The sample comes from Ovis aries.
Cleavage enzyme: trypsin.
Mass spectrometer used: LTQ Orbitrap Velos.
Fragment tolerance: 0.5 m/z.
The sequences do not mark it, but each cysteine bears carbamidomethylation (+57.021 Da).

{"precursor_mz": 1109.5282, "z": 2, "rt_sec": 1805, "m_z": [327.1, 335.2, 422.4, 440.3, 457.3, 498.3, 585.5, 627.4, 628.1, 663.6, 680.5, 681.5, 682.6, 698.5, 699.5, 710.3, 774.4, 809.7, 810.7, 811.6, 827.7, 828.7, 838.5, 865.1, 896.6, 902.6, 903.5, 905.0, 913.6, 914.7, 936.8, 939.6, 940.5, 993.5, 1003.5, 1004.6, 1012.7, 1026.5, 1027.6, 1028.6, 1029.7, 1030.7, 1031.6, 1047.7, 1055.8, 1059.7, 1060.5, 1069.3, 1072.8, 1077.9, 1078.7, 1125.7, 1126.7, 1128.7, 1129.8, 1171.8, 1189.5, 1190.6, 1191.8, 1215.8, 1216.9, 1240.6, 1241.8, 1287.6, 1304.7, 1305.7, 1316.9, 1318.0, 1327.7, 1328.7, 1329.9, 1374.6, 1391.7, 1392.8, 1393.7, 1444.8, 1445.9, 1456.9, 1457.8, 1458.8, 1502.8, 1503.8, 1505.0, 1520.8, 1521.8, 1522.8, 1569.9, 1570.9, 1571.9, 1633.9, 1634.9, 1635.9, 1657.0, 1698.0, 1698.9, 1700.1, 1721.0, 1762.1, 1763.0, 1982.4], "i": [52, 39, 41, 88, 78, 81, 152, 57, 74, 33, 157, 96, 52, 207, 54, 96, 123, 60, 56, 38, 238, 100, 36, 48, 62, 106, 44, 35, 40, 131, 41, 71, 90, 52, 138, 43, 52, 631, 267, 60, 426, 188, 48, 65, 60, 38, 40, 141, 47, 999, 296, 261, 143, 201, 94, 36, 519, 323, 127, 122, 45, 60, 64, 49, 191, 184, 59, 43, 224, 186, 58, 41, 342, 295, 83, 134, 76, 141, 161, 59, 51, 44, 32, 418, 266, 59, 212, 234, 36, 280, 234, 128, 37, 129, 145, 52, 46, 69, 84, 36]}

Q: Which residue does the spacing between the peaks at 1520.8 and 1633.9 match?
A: Observed 113.1, residue mass 113.1, matched to leucine or isoleucine (L/I).

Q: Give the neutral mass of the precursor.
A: From (m/z − 1.00728) × 2 we get 2217.042 Da.

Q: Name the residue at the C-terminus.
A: Arginine (R)

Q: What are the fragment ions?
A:
* 335.2 = y2
* 440.3 = b4-17
* 457.3 = b4
* 498.3 = y3
* 585.5 = b5
* 627.4 = y4
* 680.5 = b6-18
* 698.5 = b6
* 699.5 = b6+i
* 774.4 = y5
* 809.7 = b7-18
* 827.7 = b7
* 828.7 = b7+i
* 896.6 = b8-18
* 902.6 = y6
* 903.5 = y6+i
* 914.7 = b8
* 1003.5 = y7
* 1004.6 = y7+i
* 1012.7 = b9-17
* 1029.7 = b9
* 1030.7 = b9+i
* 1128.7 = b10
* 1129.8 = b10+i
* 1171.8 = y9-18
* 1189.5 = y9
* 1190.6 = y9+i
* 1215.8 = b11
* 1216.9 = b11+i
* 1287.6 = y10-17
* 1304.7 = y10
* 1305.7 = y10+i
* 1316.9 = b12
* 1318.0 = b12+i
* 1374.6 = y11-17
* 1391.7 = y11
* 1392.8 = y11+i
* 1444.8 = b13
* 1445.9 = b13+i
* 1502.8 = y12-18
* 1520.8 = y12
* 1521.8 = y12+i
* 1633.9 = y13
* 1634.9 = y13+i
* 1721.0 = b15
* 1762.1 = y14
* 1763.0 = y14+i

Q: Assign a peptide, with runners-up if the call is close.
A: SKIQKLESDVSTQM(ox)EYCR
Posterior probability: 0.99

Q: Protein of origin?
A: Fibrinogen beta chain (JEQ12_007054, A0A836CUX2), residues 210 to 227; the same sequence is also encoded elsewhere (other genes: 1).

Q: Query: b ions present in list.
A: b4, b5, b6, b7, b8, b9, b10, b11, b12, b13 and b15.

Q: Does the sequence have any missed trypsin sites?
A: Missed cleavage count: 2; located after K2 and K5.

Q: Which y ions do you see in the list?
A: y2, y3, y4, y5, y6, y7, y9, y10, y11, y12, y13 and y14.